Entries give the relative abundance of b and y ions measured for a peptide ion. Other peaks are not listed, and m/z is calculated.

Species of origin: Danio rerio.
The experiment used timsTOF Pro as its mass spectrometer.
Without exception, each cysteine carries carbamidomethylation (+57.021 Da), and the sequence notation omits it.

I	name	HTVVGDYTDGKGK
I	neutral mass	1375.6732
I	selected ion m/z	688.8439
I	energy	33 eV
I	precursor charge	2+
ProductMz intensity assignment
  940.437       999        y9
  768.389       922        y7
  332.229       784        y3
  239.114       768        b2
  437.251       522        b4
  609.299       446        b6
  494.272       400        b5
 1138.574       400       y11
  605.325       184        y6
  338.182       169        b3
  772.362       154        b7
  988.437       154        b9
  389.251       138        y4
  883.416       138        y8
 1039.505       138       y10
 1173.553       138       b11
 1239.622       138       y12
END

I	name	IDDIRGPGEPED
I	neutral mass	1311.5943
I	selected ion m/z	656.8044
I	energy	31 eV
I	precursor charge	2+
ProductMz intensity assignment
  457.229       999        b4
  360.140       983        y3
  643.257       854        y6
  670.352       644        b6
  700.278       580        y7
  824.426       419        b8
  856.380       354        y8
  953.469       306        b9
  969.464       177        y9
  613.330       145        b5
END

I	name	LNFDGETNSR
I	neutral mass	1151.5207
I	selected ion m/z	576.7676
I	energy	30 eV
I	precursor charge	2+
ProductMz intensity assignment
  376.194       999        y3
  925.401       932        y8
  663.306       898        y6
  477.242       864        y4
  778.333       651        y7
  228.134       606        b2
  490.230       471        b4
  547.251       270        b5
 1039.444       236        y9
  606.284       101        y5
END

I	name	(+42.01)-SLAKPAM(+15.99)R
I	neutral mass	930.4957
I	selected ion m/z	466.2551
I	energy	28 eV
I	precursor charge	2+
ProductMz intensity assignment
  490.244       999        y4
  618.339       230        y5
  243.134       192        b2
  442.266       139        b4
  689.376       134        y6
  314.171       106        b3
  393.191        99        y3
  802.460        99        y7
  322.154        86        y2
  539.319        83        b5
  610.356        56        b6
END

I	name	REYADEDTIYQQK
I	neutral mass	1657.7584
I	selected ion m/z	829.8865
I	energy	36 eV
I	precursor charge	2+
ProductMz intensity assignment
  566.293       999        y4
  635.278       504        b5
 1093.480       486        b9
  679.377       476        y5
  449.214       439        b3
  879.348       430        b7
  780.425       373        y6
  275.171       364        y2
  286.151       364        b2
  520.251       327        b4
  980.396       308        b8
 1024.495       280        y8
 1256.543       280       b10
  764.321       243        b6
  403.230       224        y3
  895.452       187        y7
 1384.602       177       b11
 1139.521        93        y9
END

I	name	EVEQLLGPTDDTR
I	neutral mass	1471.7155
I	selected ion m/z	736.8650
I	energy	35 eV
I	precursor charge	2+
ProductMz intensity assignment
  599.304       999        b5
  276.167       666        y2
  607.268       559        y5
  704.321       559        y6
  987.511       533        y9
  358.161       480        b3
  874.427       320        y8
  486.219       306        b4
  761.342       253        y7
  712.388       146        b6
 1115.569       120       y10
END

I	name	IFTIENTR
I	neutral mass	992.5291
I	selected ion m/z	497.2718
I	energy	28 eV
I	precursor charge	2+
ProductMz intensity assignment
  733.384       999        y6
  632.336       265        y5
  880.452       188        y7
  519.252       146        y4
  362.207       123        b3
  261.160       114        b2
  390.210        51        y3
END